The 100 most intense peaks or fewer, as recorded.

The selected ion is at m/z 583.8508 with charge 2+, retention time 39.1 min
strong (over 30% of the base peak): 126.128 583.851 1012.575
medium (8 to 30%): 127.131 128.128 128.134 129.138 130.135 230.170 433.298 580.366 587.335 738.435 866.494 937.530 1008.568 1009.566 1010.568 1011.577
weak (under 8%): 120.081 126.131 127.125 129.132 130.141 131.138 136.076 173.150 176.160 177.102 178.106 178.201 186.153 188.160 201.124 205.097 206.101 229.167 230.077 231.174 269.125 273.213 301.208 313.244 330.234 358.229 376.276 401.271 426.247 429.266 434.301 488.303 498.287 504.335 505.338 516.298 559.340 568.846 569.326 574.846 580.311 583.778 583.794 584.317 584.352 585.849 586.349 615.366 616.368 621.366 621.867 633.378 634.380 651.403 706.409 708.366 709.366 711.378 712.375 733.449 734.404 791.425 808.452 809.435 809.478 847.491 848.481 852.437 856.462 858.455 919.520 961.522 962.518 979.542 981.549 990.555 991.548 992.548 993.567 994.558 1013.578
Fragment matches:
F immonium 120.081
reporter 126.128
reporter 126.131
reporter 127.125
reporter 127.131
reporter 128.128
reporter 128.134
reporter 129.132
reporter 129.138
reporter 130.135
reporter 130.141
reporter 131.138
intact tag 230.170
intact tag+i 231.174
a1 273.213
b1 301.208
a2 330.234
b2 358.229
y1 376.276
a3 401.271
b3 429.266
y2 433.298
y2+i 434.301
a4 488.303
b4-H2O 498.287
b4 516.298
a5 559.340
b5-H2O 569.326
parent-H2O(2+) 574.846
y3 580.366
parent(2+) 583.851
parent(2+)+i 584.352
b5 587.335
y4-NH3 634.380
y4 651.403
a6 706.409
b6 734.404
y5 738.435
b7 791.425
y6 809.478
y7-H2O 848.481
y7 866.494
Assignment: [TMT6plex]-AGASAFGK[TMT6plex] (99%)
Mods: a TMT 6/10/11-plex tag on the N-terminus and a TMT 6/10/11-plex tag on K8; Precursor error: +0.8 ppm; Bond coverage: 7 of 7; Protein: Electron transfer flavoprotein subunit alpha, mitochondrial (Etfa, Q99LC5); Position in protein: 110-117; Order not fixed by the main ion series: none

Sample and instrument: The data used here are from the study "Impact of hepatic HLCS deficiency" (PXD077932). Derived from Mus musculus. Protein cleavage by trypsin. Recorded with HCD fragmentation (instrument: Orbitrap Fusion Lumos).